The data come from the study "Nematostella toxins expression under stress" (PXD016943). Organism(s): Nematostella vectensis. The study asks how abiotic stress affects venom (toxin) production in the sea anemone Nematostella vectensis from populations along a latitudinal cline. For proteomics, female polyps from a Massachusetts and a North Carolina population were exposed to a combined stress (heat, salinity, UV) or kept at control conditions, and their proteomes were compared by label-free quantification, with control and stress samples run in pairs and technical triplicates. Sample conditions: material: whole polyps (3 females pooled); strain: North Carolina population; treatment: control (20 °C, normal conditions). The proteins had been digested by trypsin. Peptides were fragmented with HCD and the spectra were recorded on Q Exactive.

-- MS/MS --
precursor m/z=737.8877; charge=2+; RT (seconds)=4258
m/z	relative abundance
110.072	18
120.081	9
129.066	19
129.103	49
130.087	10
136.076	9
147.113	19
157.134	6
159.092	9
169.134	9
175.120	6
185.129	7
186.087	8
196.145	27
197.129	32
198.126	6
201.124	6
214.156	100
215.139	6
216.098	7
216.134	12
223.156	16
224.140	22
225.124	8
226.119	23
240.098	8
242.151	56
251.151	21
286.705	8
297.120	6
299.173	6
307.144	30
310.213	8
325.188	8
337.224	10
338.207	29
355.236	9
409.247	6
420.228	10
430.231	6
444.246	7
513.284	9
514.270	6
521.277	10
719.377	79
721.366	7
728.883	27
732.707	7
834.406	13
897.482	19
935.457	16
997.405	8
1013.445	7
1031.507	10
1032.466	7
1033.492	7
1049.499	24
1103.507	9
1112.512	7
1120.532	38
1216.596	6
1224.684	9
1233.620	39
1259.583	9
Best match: QIIANTDPTTLC[Carbamidomethyl]K
Est. probability: 99%
Molecular formula: C62H107N17O22S
Precursor mass error: +7.5 ppm
Intensity explained: 67%
Cleavages seen: 10 of 12
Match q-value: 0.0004
Source protein: Prosaposin (NEMVEDRAFT_v1g248018, A7SXX5)
Organism: Nematostella vectensis
Observed mass: 1473.761 Da
Specificity: one end was not made by the enzyme
Assignments: 129.103 y1-H2O | 130.087 y1-NH3 | 147.113 y1 | 157.134 internal IA-CO | 185.129 internal IA | 186.087 internal AN | 197.129 internal TL-H2O | 214.156 a2 | 215.139 internal TL | 216.098 internal NT | 224.140 b2-H2O | 225.124 b2-NH3 | 242.151 b2 | 299.173 internal IAN | 307.144 y2 | 337.224 b3-H2O | 338.207 b3-NH3 | 355.236 b3 | 409.247 b4-NH3 | 420.228 y3 | 521.277 y4 | 719.377 y6 | 728.883 precursor-H2O++ | 834.406 y7 | 935.457 y8 | 1032.466 y9-NH3 | 1049.499 y9 | 1103.507 y10-NH3 | 1120.532 y10 | 1216.596 y11-NH3 | 1233.620 y11